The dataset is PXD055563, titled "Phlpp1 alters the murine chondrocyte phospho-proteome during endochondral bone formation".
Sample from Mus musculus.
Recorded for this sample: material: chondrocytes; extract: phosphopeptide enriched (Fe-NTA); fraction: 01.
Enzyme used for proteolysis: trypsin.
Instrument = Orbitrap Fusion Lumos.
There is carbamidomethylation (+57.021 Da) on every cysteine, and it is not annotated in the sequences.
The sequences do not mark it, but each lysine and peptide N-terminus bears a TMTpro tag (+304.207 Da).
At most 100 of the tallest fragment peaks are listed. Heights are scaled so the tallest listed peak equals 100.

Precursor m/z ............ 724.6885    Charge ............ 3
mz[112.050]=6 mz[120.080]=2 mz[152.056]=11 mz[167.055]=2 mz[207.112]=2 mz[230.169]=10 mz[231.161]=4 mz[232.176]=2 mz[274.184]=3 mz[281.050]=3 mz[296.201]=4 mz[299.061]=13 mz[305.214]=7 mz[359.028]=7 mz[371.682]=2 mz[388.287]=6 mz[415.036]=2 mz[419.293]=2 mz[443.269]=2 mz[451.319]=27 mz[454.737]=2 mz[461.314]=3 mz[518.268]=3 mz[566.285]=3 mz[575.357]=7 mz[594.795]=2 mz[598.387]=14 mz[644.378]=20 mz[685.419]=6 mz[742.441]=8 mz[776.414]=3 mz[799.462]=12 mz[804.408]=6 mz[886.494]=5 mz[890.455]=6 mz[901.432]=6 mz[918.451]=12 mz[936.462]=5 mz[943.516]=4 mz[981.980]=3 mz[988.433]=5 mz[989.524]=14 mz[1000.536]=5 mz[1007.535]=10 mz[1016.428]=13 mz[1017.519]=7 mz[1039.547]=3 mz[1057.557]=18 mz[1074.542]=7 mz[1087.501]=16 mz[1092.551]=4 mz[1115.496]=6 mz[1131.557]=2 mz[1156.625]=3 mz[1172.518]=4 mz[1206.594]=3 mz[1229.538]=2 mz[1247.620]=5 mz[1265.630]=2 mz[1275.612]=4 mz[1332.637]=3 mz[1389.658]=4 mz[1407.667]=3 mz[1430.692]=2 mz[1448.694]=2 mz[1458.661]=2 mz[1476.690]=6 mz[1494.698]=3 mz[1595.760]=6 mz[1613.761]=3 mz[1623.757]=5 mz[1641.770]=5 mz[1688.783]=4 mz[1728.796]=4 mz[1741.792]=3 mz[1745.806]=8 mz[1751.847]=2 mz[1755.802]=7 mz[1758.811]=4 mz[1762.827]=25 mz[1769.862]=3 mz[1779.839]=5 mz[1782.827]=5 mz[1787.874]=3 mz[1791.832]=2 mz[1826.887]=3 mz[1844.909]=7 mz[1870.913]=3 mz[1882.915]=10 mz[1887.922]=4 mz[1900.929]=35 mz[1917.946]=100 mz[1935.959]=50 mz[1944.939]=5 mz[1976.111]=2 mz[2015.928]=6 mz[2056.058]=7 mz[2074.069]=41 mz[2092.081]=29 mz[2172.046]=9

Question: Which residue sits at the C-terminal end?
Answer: The residue is lysine (K).

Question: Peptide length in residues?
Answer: Peptide length = 15 residues.

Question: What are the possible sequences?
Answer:
1. RNS[Phospho]CNVGGGSGGSFK (high, 99%)

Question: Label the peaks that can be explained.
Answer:
immonium F	120.080
b1++	231.161
intact tag	305.214
b3++	371.682
y1	451.319
b1	461.314
b8-H3PO4++	566.285
b2	575.357
b9-H3PO4++	594.795
y2	598.387
b3-H3PO4	644.378
y3	685.419
y4	742.441
y5	799.462
b4-H3PO4	804.408
y6	886.494
b5-H3PO4	918.451
y7	943.516
a5	988.433
y8	1000.536
b5	1016.428
b6-H3PO4	1017.519
y9-H2O	1039.547
y9	1057.557
b7-H3PO4	1074.542
a6	1087.501
b6	1115.496
b8-H3PO4	1131.557
y10	1156.625
b7	1172.518
b8	1229.538
b10-H3PO4	1275.612
b11-H3PO4	1332.637
b12-H3PO4	1389.658
y12	1430.692
b13-H3PO4	1476.690
y14-H3PO4	1613.761
b14-H3PO4	1623.757
prec	2172.046

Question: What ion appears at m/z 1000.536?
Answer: You are looking at y8 at m/z 1000.536, which corresponds to the last 8 residues (GGSGGSFK), charge 1+.

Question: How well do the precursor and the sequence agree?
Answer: The error is -0.2 ppm relative to the theoretical m/z of 724.6886.

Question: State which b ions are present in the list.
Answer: b1, b2, b3, b5, b6, b7 and b8.